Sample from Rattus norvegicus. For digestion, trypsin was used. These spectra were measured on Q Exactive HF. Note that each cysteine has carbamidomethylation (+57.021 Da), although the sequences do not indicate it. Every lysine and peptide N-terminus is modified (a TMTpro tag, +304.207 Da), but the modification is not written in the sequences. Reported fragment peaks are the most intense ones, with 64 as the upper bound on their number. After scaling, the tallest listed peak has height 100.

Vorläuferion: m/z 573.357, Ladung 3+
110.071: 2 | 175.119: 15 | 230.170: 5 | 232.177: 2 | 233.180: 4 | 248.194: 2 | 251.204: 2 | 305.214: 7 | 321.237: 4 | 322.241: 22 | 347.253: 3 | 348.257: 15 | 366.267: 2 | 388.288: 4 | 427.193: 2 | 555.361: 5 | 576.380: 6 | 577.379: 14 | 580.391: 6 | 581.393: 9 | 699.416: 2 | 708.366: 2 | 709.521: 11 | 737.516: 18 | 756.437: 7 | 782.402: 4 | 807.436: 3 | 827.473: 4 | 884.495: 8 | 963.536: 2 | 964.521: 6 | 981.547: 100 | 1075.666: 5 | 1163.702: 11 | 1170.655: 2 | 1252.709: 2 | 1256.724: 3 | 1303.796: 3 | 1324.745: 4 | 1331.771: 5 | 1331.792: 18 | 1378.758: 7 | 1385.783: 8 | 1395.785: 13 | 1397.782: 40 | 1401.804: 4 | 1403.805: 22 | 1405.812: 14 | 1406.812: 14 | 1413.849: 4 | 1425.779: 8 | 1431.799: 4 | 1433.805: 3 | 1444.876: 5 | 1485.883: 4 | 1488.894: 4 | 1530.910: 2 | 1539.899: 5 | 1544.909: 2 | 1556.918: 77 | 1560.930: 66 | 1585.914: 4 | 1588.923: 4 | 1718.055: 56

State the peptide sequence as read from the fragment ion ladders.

With a charge of 3+, the precursor at m/z 573.357 amounts to 1717.049 Da as a neutral molecule.

With water plus a proton (19.018) as the starting point, the y ladder from the C-terminus reads:
y1 175.119: +156.101 = R
y? 555.361: +380.242 = a gap that this step does not resolve
y? 699.416: +144.055 = a gap that could be G + S
y? 756.437: +57.021 = G
y? 827.473: +71.036 = A
y? 884.495: +57.022 = G
y? 981.547: +97.052 = P
The whole peptide (MH+) lies 736.51 above the last y ion, matching K(+304.21) with the terminal +304.21

b series read N-terminus first; origin at a proton (1.007):
b1 737.516: +736.509 = K(+304.21) with the terminal +304.21
b? 1163.702: +426.186 = a gap that this step does not resolve
b? 1331.792: +168.090 = a gap that could be A + P
b? 1444.876: +113.084 = L/I
Delta mass, final b ion to full peptide (MH+ minus water): 255.17 = a gap that could be R + V

Across the two ladders, b 1444.876 to the complement of y 175.119: 99.07 = V

Combined: KPGAG[144.055][168.090]LVR. These steps give only the mass of each gap. L = Leu or Ile.

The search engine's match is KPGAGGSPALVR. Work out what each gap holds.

GS weighs 144.053, for the gap of 144.055.
PA weighs 168.090, for the gap of 168.090.
Whole peptide: calculated 1717.050 Da, measured 1717.049.

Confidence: almost certain
Explained peaks: 175.119 -> y1; 305.214 -> whole tag; 427.193 -> internal PGAGGS; 555.361 -> y5; 699.416 -> y7; 709.521 -> a1; 737.516 -> b1; 756.437 -> y8; 827.473 -> y9; 884.495 -> y10; 963.536 -> y11-18; 964.521 -> y11-17; 981.547 -> y11; 1163.702 -> b7; 1303.796 -> a9; 1331.792 -> b9; 1444.876 -> b10; 1718.055 -> p